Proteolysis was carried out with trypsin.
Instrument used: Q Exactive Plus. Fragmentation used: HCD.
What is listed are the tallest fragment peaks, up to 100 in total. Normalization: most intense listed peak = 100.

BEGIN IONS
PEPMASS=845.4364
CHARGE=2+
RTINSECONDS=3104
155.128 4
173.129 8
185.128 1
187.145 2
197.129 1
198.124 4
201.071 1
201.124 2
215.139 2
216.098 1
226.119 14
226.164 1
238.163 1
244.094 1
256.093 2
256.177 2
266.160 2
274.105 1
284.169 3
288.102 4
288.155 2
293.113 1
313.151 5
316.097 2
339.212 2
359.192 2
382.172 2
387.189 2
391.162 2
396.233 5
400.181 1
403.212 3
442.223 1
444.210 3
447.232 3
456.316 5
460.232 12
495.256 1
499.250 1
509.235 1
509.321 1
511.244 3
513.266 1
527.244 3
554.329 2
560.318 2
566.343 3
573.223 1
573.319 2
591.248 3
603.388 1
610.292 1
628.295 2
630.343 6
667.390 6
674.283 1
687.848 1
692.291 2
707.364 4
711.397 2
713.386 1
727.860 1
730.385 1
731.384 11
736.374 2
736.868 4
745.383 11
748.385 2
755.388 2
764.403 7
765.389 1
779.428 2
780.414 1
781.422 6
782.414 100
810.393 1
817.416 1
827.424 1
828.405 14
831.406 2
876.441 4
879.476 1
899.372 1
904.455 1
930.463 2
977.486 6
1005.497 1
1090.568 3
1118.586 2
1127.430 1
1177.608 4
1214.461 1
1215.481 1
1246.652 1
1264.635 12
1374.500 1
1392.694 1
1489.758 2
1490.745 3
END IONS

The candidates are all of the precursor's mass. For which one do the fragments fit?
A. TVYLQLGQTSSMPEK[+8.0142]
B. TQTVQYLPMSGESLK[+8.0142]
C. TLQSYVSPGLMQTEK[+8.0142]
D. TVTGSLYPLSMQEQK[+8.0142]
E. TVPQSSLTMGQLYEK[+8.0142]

E
b and y ions matched: 5 for A, 1 for B, 6 for C, 5 for D and 14 for E.

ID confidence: 99%
Marked peaks: 155.128 (y1), 173.129 (a2), 201.124 (b2), 266.160 (y2-H2O), 284.169 (y2), 288.155 (internal-SSL), 313.151 (internal-PQS), 400.181 (internal-PQSS), 447.232 (y3), 495.256 (b5-H2O), 513.266 (b5), 560.318 (y4), 687.848 (y12-H2O^2), 713.386 (b7), 736.374 (y13-H2O^2), 736.868 (y13-NH3^2), 876.441 (y7), 977.486 (y8), 1090.568 (y9), 1177.608 (y10), 1264.635 (y11), 1392.694 (y12), 1489.758 (y13)